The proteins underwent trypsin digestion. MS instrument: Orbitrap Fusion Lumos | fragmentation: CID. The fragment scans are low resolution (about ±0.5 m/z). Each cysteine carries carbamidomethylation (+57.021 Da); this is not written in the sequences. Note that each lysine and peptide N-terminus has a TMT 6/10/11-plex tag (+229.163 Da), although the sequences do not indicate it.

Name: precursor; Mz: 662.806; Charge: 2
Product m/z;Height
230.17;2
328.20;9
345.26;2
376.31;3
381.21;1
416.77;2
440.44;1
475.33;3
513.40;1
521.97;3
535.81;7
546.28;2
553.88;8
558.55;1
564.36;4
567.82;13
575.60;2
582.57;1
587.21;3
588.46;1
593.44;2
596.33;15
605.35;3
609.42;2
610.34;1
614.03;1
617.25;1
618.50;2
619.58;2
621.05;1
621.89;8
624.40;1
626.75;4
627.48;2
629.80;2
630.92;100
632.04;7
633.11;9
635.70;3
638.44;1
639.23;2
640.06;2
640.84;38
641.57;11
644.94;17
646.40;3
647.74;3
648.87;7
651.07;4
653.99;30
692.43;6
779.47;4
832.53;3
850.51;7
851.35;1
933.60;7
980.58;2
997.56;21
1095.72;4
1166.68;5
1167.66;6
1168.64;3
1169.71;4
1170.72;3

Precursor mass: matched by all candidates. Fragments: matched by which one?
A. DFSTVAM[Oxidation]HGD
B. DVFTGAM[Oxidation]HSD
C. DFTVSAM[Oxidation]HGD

Choice C (DFTVSAM[Oxidation]HGD).

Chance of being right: 99%
Peak assignments:
653.99 → parent-H2O++
997.56 → b7
596.33 → b9++
567.82 → b8++
633.11 → y6
328.20 → y3
850.51 → b6
692.43 → b4
779.47 → b5
832.53 → b6-H2O
546.28 → y5
593.44 → b3
345.26 → b1
851.35 → b6 iso1